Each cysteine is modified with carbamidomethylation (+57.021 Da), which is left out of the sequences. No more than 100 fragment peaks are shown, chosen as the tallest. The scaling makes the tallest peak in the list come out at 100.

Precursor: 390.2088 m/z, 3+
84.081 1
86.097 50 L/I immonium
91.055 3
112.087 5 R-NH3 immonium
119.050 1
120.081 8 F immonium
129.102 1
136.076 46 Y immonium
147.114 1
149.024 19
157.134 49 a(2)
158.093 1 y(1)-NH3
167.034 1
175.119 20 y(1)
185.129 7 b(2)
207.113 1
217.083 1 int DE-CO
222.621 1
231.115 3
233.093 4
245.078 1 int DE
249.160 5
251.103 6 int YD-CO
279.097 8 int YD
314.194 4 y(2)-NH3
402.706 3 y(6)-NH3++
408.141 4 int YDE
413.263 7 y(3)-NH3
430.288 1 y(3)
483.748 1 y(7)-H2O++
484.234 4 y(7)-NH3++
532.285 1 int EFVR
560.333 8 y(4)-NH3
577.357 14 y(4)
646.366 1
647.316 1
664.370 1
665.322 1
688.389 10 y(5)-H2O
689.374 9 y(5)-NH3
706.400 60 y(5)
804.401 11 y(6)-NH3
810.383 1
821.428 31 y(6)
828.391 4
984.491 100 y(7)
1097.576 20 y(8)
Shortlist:
#1 ALYDEFVRR (99%)
Calculated mass: 1167.6037 Da; Matched intensity: 91%; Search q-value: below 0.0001; Source protein: Succinate--CoA ligase [ADP-forming] subunit alpha, mitochondrial (BJF96_g9706, A0A2J8DGA1); Species: Verticillium dahliae; Residues whose order the peaks leave open: V7-R8

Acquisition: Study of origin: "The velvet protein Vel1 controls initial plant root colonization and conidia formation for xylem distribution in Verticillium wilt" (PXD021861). Sampled organism(s): Verticillium dahliae JR2. Protein digestion was performed with trypsin. The mass spectrometer used for acquisition was Q Exactive HF. Multiply charged fragments may be listed at their singly charged m/z, since the data were charge-deconvoluted.